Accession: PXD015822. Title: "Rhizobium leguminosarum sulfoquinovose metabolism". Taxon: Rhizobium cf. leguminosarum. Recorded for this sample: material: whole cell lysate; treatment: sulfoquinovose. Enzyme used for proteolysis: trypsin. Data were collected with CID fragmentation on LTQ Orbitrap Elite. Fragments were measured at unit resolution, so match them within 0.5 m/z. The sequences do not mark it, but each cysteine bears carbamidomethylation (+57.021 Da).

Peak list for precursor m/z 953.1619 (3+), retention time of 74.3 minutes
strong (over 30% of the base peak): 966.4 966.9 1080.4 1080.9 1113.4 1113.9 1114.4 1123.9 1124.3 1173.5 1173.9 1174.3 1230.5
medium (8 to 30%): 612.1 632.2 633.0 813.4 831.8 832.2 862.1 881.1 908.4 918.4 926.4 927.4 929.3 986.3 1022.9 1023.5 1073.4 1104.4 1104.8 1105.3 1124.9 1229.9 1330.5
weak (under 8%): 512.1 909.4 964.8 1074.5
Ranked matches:
1. VVSLIVSDIPGDNPAHVASGPTVPDGSTR (confidence 99%)
Modifications: none | Chemical formula: C123H201N35O43 | Error: +0.7 ppm | Share of listed intensity explained: 57% | Neutral mass: 2856.464 Da | Residues whose order the peaks leave open: S3-L4, G11-D12, N13-A18, P21-V23, P24-R29
Labelled peaks: y20^2 = 966.9 | y24^2 = 1173.9 | y23^2 = 1124.3 | b23^2 = 1113.9 | y22^2 = 1080.4 | y25^2 = 1230.5 | b10 = 1023.5 | b9 = 926.4 | y6 = 632.2 | y11 = 1073.4 | y17^2 = 831.8 | y27^2 = 1330.5 | y21^2 = 1022.9 | b23-H2O^2 = 1104.4 | y9 = 929.3 | b9 isotope = 927.4 | b8 = 813.4 | b9-H2O = 908.4 | y10 = 986.3 | y6 isotope = 633.0 | y19^2 = 918.4 | y11 isotope = 1074.5 | b20^2 = 964.8 | b5 = 512.1